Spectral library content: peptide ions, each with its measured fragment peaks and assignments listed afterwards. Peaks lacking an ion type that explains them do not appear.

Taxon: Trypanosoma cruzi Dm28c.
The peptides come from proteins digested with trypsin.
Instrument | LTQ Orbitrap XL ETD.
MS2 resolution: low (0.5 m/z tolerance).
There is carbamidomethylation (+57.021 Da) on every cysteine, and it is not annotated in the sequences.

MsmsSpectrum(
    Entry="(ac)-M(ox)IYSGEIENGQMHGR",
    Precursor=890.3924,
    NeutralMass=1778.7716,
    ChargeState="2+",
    msms=[(303.18, 14, "b2"), (369.30, 21, "y3"), (466.30, 23, "b3"), (500.29, 22, "y4"), (553.30, 12, "b4"), (592.38, 11, "b5-H2O"), (658.01, 33, "y12++"), (685.41, 36, "y6"), (686.42, 11, "y6 13C"), (739.58, 53, "y13++"), (796.07, 53, "y14++"), (799.29, 94, "y7"), (800.41, 40, "y7 13C"), (911.38, 26, "y8-NH3"), (928.41, 100, "y8"), (929.38, 47, "y8 13C"), (1041.51, 61, "y9"), (1042.52, 23, "y9 13C"), (1170.62, 20, "y10"), (1227.58, 58, "y11"), (1228.57, 34, "y11 13C"), (1314.64, 57, "y12"), (1315.65, 48, "y12 13C"), (1548.71, 11, "b13")]
)
How sure: 99%

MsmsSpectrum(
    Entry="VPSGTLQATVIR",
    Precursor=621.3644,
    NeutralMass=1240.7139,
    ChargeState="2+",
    msms=[(341.21, 2, "b4"), (387.26, 4, "y3"), (442.29, 3, "b5"), (488.35, 6, "y4"), (514.39, 12, "y10-H2O++"), (537.32, 2, "b6-H2O"), (559.37, 18, "y5"), (560.31, 5, "y5 13C"), (562.94, 22, "y11-H2O++"), (571.97, 100, "y11++"), (665.41, 2, "b7-H2O"), (670.38, 4, "y6-NH3"), (687.41, 22, "y6"), (688.42, 6, "y6 13C"), (800.53, 12, "y7"), (801.51, 6, "y7 13C"), (901.61, 5, "y8"), (902.58, 3, "y8 13C"), (958.53, 10, "y9"), (959.60, 6, "y9 13C"), (1027.58, 4, "y10-H2O"), (1045.57, 19, "y10"), (1046.55, 10, "y10 13C"), (1142.68, 2, "y11")]
)
How sure: 99%

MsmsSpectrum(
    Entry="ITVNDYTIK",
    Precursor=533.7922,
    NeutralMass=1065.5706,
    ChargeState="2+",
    msms=[(187.08, 9, "a2"), (197.05, 5, "b2-H2O"), (215.07, 18, "b2"), (260.30, 2, "y2"), (296.12, 8, "b3-H2O"), (361.21, 5, "y3"), (426.86, 12, "y7++"), (428.23, 3, "b4"), (639.36, 12, "y5"), (640.30, 3, "y5 13C"), (688.41, 2, "b6-H2O"), (753.42, 46, "y6"), (754.41, 15, "y6 13C"), (852.44, 100, "y7"), (853.46, 36, "y7 13C"), (902.42, 2, "b8-H2O"), (935.53, 2, "y8-H2O"), (953.50, 26, "y8"), (954.50, 11, "y8 13C")]
)
How sure: 99%